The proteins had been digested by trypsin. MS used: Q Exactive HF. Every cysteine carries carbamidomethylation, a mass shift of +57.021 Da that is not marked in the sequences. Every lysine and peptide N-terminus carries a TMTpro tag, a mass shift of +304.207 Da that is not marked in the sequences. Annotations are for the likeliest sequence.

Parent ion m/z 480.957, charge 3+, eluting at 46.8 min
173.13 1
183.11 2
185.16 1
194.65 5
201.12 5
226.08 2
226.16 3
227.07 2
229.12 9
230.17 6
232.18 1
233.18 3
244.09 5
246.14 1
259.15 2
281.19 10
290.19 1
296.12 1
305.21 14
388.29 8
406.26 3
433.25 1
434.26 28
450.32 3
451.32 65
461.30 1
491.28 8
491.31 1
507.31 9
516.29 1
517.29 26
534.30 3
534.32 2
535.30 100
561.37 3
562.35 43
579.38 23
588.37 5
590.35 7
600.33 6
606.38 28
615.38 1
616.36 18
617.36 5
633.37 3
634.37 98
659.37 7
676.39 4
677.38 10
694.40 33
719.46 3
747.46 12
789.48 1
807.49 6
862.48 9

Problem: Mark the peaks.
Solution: {"y(1) +K": 451.32, "y(1)(2+)": 226.16, "y(2) +Q": 579.38, "y(2)(2+)": 290.19, "y(3) +D": 694.40, "y(4) +L": 807.49, "b(1) +E": 434.26, "b(2) +T": 535.30, "b(3) +V": 634.37, "b(4) +L": 747.46, "b(5) +D": 862.48, "y(2)-H2O": 561.37, "y(2)-NH3": 562.35, "y(3)-H2O": 676.39, "y(3)-NH3": 677.38, "y(4)-H2O": 789.48, "b(2)-H2O": 517.29, "b(3)-H2O": 616.36, "a(1)": 406.26, "a(2)": 507.31, "a(3)": 606.38, "a(4)": 719.46, "int. TV-CO": 173.13, "int. TV-H2O": 183.11, "int. TV": 201.12, "int. LD": 229.12, "int. DQ": 244.09, "intact tag": 305.21}

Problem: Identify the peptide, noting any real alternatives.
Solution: ETVLDQK
Chance of being right: 0.99

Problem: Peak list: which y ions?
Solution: y1, y2, y3 and y4.

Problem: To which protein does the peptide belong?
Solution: Microtubule-associated protein 1A (Map1a, P34926), residues 1561 to 1567; the same sequence is also encoded elsewhere (other genes: 1).

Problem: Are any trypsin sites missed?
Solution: None were missed.

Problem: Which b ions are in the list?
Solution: b1, b2, b3, b4 and b5.